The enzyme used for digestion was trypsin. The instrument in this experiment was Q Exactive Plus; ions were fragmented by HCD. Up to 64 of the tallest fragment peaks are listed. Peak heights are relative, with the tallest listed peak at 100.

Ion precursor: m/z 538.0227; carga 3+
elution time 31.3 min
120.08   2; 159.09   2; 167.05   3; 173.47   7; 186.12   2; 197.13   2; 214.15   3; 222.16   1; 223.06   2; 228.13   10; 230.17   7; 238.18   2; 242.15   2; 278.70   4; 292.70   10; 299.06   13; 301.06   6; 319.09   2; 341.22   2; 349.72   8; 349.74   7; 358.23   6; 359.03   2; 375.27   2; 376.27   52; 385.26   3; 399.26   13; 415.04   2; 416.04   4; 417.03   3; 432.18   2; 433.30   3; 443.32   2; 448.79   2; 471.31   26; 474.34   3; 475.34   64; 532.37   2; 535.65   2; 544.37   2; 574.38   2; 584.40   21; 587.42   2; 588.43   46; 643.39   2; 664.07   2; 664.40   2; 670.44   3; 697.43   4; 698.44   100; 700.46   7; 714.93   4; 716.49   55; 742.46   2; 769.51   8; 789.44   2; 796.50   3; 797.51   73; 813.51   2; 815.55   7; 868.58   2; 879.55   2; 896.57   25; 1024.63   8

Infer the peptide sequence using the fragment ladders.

The precursor appears at m/z 538.0227 with charge 3+; its neutral mass is 1611.046 Da.

Reading from the C-terminal end, the y series starts at water plus a proton (19.018):
y1 376.27: +357.25 = K(+229.16)
y2 475.34: +99.07 = V
y3 588.43: +113.09 = L/I
y4 716.49: +128.06 = Q
y5 815.55: +99.06 = V
The whole peptide (MH+) lies 796.50 above the last y ion, matching a gap, left open

b series, reading in from the N-terminus, initial value a proton (1.007):
b1 358.23: +357.22 = Q with the terminal +229.16
b2 471.31: +113.08 = L/I
b3 584.40: +113.09 = L/I
b4 698.44: +114.04 = N
b5 797.51: +99.07 = V
b6 896.57: +99.06 = V
b7 1024.63: +128.06 = Q
Whole peptide (MH+, less water) minus the last b ion: 569.41 = a gap, left open

Peptide matched to the spectrum: (tmt)-QIINVVQLVK(tmt), computed mass 1611.049 Da. These steps cannot tell L from I.

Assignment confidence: firm
Peak annotations:
ion	m/z
internal QL-CO	214.15
internal IN	228.13
cleaved tag	230.17
y2²⁺	238.18
internal QL	242.15
internal IIN	341.22
b1	358.23
y1	376.27
a2	443.32
b2	471.31
y2	475.34
b3	584.40
y3	588.43
a4	670.44
b4	698.44
y4	716.49
a5	769.51
b5	797.51
y5	815.55
a6	868.58
b6-NH3	879.55
b6	896.57
b7	1024.63